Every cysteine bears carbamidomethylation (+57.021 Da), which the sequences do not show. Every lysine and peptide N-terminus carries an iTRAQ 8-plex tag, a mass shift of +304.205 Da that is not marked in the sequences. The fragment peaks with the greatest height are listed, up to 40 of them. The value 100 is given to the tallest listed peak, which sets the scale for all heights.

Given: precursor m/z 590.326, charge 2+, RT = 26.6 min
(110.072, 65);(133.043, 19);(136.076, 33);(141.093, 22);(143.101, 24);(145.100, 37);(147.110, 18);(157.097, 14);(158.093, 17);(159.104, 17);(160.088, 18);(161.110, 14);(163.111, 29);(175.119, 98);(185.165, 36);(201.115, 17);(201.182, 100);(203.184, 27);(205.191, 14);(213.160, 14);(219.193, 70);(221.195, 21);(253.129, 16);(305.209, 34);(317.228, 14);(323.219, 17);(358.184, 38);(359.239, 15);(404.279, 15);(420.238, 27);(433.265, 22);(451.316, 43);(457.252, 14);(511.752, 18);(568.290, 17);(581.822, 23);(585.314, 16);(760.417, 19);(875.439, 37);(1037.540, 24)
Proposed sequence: DCIVAAAR (confidence 0.90)
Monoisotopic mass: 1178.6384 Da
Backbone bonds with an ion: 2 of 7
Observed mass: 1178.637 Da
Order taken from the database: C2-A7
Annotated peaks: 133.043 imm(C(cam)), 158.093 y(1)-NH3, 175.119 y(1), 420.238 b(1), 581.822 p-NH3++, 760.417 y(7)

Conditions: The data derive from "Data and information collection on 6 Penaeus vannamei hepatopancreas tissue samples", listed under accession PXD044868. The sample was obtained from Penaeus vannamei. Sample conditions: material: hepatopancreas; treatment: white spot syndrome virus infection; time: 12 h post infection. The proteins underwent trypsin digestion. Analysis was carried out on Q Exactive HF.